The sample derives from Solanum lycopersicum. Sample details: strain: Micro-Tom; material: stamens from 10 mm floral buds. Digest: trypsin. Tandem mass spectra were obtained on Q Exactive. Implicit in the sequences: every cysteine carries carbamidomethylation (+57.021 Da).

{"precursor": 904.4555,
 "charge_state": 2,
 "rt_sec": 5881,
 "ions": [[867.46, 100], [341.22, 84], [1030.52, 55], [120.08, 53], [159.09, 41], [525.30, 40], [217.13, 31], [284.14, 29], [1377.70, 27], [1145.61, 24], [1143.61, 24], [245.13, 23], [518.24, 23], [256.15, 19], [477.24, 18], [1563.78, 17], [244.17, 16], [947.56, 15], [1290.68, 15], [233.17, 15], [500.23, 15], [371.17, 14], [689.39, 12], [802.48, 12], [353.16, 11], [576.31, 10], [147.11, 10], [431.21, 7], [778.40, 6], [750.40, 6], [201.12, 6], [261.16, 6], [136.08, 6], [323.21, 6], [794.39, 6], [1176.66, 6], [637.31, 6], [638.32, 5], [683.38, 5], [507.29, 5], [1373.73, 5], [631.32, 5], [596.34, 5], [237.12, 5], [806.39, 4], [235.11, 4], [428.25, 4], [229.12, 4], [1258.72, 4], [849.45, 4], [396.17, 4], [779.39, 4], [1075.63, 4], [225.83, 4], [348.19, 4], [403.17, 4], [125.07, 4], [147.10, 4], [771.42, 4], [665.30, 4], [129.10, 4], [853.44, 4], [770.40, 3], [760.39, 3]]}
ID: FPWSFLYPSSAPSPPK (confidence 99%)
Mods: none; Molecular formula: C90H122N18O22; Monoisotopic mass: 1806.8981 Da; Error: -0.9 ppm; Cleavages seen: 14 of 15; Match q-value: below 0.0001; Precursor neutral mass: 1806.896 Da; Order taken from the database: F1-P2
Fragment assignments:
147.11	y(1)
244.17	y(2)
341.22	y(3)
428.25	y(4)
525.30	y(5)
596.34	y(6)
683.38	y(7)
770.40	y(8)
867.46	y(9)
1030.52	y(10)
1143.61	y(11)
1290.68	y(12)
1377.70	y(13)
1563.78	y(14)
245.13	b(2)
431.21	b(3)
518.24	b(4)
665.30	b(5)
778.40	b(6)
129.10	y(1)-H2O
323.21	y(3)-H2O
507.29	y(5)-H2O
849.45	y(9)-H2O
500.23	b(4)-H2O
760.39	b(6)-H2O
217.13	a(2)
750.40	a(6)
233.17	internal-FL-CO
235.11	internal-SF
256.15	internal-PW-CO
261.16	internal-FL
284.14	internal-PW
348.19	internal-SFL
353.16	internal-PWS-H2O
371.17	internal-PWS
631.32	internal-PWSFL
794.39	internal-PWSFLY
120.08	Imm-F
136.08	Imm-Y
159.09	Imm-W